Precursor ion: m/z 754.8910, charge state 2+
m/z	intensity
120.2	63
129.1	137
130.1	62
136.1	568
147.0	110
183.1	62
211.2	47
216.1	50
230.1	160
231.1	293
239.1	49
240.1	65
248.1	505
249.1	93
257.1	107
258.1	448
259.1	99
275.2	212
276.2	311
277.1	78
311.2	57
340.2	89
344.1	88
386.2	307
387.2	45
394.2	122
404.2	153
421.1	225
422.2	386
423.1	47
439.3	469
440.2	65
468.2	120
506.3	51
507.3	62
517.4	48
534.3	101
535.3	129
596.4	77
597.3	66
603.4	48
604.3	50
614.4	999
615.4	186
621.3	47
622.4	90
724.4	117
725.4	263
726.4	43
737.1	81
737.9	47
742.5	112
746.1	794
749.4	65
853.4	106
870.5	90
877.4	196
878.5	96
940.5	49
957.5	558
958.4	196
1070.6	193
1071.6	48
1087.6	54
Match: QFYLSQQPIEQK [99%]
Mods: none | Elemental formula: C69H105N17O21 | Monoisotopic mass: 1507.7671 Da | Matched intensity: 81% | Cleavages seen: 10 of 11 | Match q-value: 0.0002 | Residues whose order the peaks leave open: Q1-F2
Explained peaks: 120.2 immonium F, 129.1 y1-H2O, 136.1 immonium Y, 147.0 y1, 248.1 a2, 257.1 y2-H2O, 258.1 b2-H2O, 275.2 y2, 276.2 b2, 386.2 y3-H2O, 404.2 y3, 421.1 b3-H2O, 422.2 b3-NH3, 423.1 b3-NH3 iso1, 439.3 b3, 440.2 b3 iso1, 517.4 y4, 534.3 b4-H2O, 535.3 b4-NH3, 596.4 y5-H2O, 614.4 y5, 615.4 y5 iso1, 621.3 b5-H2O, 622.4 b5-NH3, 724.4 y6-H2O, 725.4 y6-NH3, 726.4 y6-NH3 iso1, 742.5 y6, 746.1 precursor-H2O(2+), 749.4 b6-H2O, 853.4 y7-NH3, 870.5 y7, 877.4 b7-H2O, 940.5 y8-NH3, 957.5 y8, 958.4 y8 iso1, 1070.6 y9, 1071.6 y9 iso1, 1087.6 b9-H2O

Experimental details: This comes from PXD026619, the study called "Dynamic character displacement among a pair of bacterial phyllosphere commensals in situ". Species listed for the study: Rhizobium sp. Leaf68 and Sphingomonas sp. Leaf257. The digestion used trypsin. Acquisition: HCD on Orbitrap Fusion. Low-resolution MS/MS; allow 0.5 m/z on fragment masses.